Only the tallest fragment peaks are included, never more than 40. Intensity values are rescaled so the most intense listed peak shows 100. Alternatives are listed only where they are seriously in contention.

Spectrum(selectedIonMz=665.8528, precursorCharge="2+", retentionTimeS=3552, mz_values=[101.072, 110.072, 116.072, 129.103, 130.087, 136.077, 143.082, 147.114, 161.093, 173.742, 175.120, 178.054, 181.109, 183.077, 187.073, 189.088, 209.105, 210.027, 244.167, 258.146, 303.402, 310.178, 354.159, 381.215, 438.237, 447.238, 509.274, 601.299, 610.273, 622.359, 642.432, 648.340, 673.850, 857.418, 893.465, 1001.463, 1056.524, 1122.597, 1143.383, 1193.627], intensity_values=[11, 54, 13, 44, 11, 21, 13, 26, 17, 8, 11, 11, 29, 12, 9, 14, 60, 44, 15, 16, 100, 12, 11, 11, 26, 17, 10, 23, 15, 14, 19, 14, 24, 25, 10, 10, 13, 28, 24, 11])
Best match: HAYTHVLAYQK, confident
Molecular formula: C62H91N17O16
Precursor mass error: +6.1 ppm
Intensity explained: 50%
Protein match: MICOS complex subunit Mic60 (Mitofilin, P91928)
Protein positions: 394-404
Neutral mass: 1329.691 Da
Termini: one end was not made by the enzyme
Stretches of unproven order: Y3-H5
Peak annotations: imm. Q = 101.072, imm. H = 110.072, y1-H2O = 129.103, y1-NH3 = 130.087, imm. Y = 136.077, y1 = 147.114, a2 = 181.109, b2 = 209.105, y2-NH3 = 258.146, b3-H2O = 354.159, y3 = 438.237, b8++ = 447.238, y4 = 509.274, b5 = 610.273, y5 = 622.359, b8 = 893.465, b9 = 1056.524, y9 = 1122.597, y10 = 1193.627

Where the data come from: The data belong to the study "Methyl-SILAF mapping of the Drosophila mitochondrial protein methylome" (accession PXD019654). Organism of origin: Drosophila melanogaster. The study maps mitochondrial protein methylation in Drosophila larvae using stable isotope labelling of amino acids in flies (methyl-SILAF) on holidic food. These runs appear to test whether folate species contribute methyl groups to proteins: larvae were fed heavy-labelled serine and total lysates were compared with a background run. Digestion was done with trypsin. Fragmentation: HCD.